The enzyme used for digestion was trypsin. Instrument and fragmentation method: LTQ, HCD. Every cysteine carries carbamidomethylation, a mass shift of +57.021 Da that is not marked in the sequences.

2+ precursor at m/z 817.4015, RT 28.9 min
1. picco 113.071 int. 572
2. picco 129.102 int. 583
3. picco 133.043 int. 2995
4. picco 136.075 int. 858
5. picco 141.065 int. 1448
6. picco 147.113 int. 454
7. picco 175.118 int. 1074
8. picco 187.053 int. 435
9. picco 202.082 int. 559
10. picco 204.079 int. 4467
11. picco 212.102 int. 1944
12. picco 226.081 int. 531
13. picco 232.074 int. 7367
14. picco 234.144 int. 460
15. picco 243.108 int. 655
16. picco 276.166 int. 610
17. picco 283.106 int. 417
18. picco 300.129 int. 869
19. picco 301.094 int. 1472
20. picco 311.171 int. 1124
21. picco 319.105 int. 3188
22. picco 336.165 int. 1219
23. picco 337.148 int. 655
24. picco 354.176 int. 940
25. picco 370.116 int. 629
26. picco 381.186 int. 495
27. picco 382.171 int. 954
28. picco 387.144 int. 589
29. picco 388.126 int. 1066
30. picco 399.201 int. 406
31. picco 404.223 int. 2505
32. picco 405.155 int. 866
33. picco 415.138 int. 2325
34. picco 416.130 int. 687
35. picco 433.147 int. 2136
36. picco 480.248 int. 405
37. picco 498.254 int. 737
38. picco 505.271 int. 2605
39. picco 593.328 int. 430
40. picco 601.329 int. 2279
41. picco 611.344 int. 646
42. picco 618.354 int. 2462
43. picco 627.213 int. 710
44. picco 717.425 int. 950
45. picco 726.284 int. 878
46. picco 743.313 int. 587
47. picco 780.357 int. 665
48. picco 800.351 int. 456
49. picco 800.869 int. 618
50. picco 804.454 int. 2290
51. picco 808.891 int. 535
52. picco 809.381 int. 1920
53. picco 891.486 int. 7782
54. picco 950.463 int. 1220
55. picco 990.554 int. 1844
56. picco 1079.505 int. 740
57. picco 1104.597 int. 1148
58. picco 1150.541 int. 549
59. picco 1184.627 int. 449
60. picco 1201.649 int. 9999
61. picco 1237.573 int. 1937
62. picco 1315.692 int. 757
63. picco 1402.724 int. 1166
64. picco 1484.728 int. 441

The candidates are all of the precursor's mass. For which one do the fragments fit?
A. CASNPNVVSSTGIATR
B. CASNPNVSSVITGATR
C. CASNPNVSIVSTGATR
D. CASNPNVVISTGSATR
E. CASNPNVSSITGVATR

B, namely CASNPNVSSVITGATR.

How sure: near certain, 99%
Annotation: 133.043 a1, 175.118 y1, 202.082 int. SN, 204.079 a2, 212.102 int. NP, 232.074 b2, 276.166 y2, 301.094 b3-H2O, 311.171 int. PNV, 319.105 b3, 404.223 y4, 405.155 a4, 415.138 b4-H2O, 433.147 b4, 505.271 y5, 601.329 y12^2+, 618.354 y6, 627.213 b6-NH3, 717.425 y7, 726.284 b7-NH3, 743.313 b7, 804.454 y8, 808.891 precursor-NH3^2+, 891.486 y9, 990.554 y10, 1104.597 y11, 1184.627 y12-NH3, 1201.649 y12, 1315.692 y13, 1402.724 y14